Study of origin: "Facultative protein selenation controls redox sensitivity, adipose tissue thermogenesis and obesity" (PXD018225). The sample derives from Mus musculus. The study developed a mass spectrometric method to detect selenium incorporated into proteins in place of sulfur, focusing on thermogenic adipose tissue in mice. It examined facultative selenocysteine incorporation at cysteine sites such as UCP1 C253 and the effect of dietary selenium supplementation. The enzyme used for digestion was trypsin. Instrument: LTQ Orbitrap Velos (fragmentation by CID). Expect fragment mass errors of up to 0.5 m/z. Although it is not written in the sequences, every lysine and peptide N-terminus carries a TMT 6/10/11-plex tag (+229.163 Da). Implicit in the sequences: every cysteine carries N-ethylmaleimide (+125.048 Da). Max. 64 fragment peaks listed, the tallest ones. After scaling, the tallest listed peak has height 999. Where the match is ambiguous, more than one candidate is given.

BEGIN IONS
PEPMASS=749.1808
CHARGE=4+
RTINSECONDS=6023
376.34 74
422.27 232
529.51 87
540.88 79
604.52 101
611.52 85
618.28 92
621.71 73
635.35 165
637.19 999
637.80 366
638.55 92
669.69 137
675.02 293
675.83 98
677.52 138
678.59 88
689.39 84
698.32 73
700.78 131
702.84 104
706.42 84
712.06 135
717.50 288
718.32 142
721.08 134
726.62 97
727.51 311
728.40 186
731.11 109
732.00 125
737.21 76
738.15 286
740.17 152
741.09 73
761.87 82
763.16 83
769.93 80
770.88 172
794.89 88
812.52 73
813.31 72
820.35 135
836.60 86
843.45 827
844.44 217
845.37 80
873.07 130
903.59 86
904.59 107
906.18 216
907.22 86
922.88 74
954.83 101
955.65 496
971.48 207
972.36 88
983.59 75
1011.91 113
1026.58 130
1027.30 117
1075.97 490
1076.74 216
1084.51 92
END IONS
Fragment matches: 618.28 y(6) | 689.39 y(7) +A | 843.45 y(9) +PG | 971.48 y(10) +Q | 1084.51 y(11) +L | 906.18 b(13)(2+) | 955.65 b(14)(2+) +V | 1075.97 b(16)(2+) +LQ | 844.44 y(9) isotope | 972.36 y(10) isotope
Possible peptides:
- LKPEQLGDISVGN[Deamidated]VLQPGAGAIMAR (prob. 45%)
- LKPEQ[Deamidated]LGDISVGNVLQPGAGAIMAR (prob. 35%)
Precursor neutral mass: 2992.694 Da